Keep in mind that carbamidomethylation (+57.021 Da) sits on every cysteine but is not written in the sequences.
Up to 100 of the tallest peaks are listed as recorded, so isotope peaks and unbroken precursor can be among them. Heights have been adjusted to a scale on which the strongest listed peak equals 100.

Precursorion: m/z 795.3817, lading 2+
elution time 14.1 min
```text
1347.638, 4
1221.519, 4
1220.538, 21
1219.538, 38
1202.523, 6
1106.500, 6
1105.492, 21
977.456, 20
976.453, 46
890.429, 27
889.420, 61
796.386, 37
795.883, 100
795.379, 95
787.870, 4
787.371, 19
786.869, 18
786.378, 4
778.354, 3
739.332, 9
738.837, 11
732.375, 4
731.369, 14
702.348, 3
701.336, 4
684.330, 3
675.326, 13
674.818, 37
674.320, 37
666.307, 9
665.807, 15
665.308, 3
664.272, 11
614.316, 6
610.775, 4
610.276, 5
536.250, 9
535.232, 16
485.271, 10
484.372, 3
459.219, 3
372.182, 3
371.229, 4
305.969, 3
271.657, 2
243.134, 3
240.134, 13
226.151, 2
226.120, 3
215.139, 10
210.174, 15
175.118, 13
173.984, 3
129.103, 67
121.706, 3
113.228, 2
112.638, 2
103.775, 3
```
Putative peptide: LEKNESPKECAER
Confidence: near certain
Modifications: only the fixed ones; Elemental formula: C64H108N20O25S; Calculated monoisotopic mass: 1588.7515 Da; Mass error: -1.7 ppm; Bond coverage: 9 of 12; Protein: Hydrolase, NUDIX family (nudF, Q18B82); Protein positions: 78-90; Species: Clostridioides difficile; Observed mass: 1588.749 Da; Order not fixed by the main ion series: P7-K8, C10-E12
Ion assignments:
175.118  y1
215.139  a2
243.134  b2
371.229  b3
459.219  int. KNES
485.271  b4
535.232  y4
610.276  y10(2+)
610.775  y10(2+) iso1
614.316  b5
664.272  y5
665.308  y11-H2O(2+)
665.807  y11-NH3(2+)
666.307  y11-NH3(2+) iso1
674.320  y11(2+)
674.818  y11(2+) iso1
675.326  y11(2+) iso2
684.330  b6-NH3
701.336  b6
738.837  y12(2+)
739.332  y12(2+) iso1
786.378  precursor-H2O(2+)
786.869  precursor-NH3(2+)
787.371  precursor-NH3(2+) iso1
787.870  precursor-NH3(2+) iso2
795.379  precursor(2+)
795.883  precursor(2+) iso1
796.386  precursor(2+) iso2
889.420  y7
890.429  y7 iso1
976.453  y8
977.456  y8 iso1
1105.492  y9
1106.500  y9 iso1
1202.523  y10-NH3
1219.538  y10
1220.538  y10 iso1
1347.638  y11

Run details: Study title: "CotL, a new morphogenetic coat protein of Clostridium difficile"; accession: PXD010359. The sample was prepared from Clostridioides difficile 630. The study characterises CotL, a spore coat protein of Clostridioides difficile needed for assembly of the spore coat and exosporium. Shotgun proteomics of purified spores was used to identify spore proteins. Only one run, from strain 630 spores, is deposited here. Sample conditions: strain: 630; material: spores; extract: total spore proteins, urea 8 M. Protease for the digest: trypsin. Run on Q Exactive HF, fragmented with HCD.